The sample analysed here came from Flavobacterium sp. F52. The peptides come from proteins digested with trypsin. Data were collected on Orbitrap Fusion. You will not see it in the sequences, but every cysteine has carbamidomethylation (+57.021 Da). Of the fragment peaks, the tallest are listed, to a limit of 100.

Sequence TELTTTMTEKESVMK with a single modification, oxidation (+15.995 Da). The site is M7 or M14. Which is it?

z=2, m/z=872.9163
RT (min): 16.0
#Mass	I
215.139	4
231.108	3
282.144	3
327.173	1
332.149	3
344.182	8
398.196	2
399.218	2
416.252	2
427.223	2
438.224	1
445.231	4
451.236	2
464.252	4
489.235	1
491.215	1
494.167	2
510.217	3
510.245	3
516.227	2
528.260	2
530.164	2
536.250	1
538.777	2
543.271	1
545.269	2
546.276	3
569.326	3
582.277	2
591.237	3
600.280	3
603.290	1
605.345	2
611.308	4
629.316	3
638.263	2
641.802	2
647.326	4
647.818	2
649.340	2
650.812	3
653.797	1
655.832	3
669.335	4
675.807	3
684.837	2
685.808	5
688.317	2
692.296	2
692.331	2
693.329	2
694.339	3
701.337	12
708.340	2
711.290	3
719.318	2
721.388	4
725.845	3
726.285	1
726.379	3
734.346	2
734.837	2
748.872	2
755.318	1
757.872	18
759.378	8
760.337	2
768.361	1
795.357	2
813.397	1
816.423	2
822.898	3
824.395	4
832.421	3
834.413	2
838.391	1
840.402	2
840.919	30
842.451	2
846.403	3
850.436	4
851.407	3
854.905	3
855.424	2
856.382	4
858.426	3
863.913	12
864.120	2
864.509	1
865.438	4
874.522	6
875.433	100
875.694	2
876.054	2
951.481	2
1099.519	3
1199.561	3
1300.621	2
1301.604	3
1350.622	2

The residue carrying it is M7: TELTTTM[Oxidation]TEKESVMK. The ions y(4) at 464.252, y(6) at 721.388 and y(7) at 850.436 fit M7 and not M14.

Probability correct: 0.99
Interpreted peaks: 464.252 is y(4) | 721.388 is y(6) | 850.436 is y(7) | 951.481 is y(8) | 1199.561 is y(10) | 600.280 is y(10)++ | 1300.621 is y(11) | 650.812 is y(11)++ | 701.337 is y(12)++ | 757.872 is y(13)++ | 344.182 is b(3) | 445.231 is b(4) | 546.276 is b(5) | 647.326 is b(6) | 734.346 is b(13)++ | 832.421 is y(7)-H2O | 641.802 is y(11)-H2O++ | 669.335 is y(12)-CH4SO++ | 692.331 is y(12)-H2O++ | 748.872 is y(13)-H2O++ | 813.397 is y(14)-H2O++ | 427.223 is b(4)-H2O | 528.260 is b(5)-H2O | 629.316 is b(6)-H2O | 1350.622 is b(12)-H2O | 675.807 is b(12)-H2O++ | 725.845 is b(13)-NH3++ | 840.919 is p-CH4SO++ | 863.913 is p-H2O++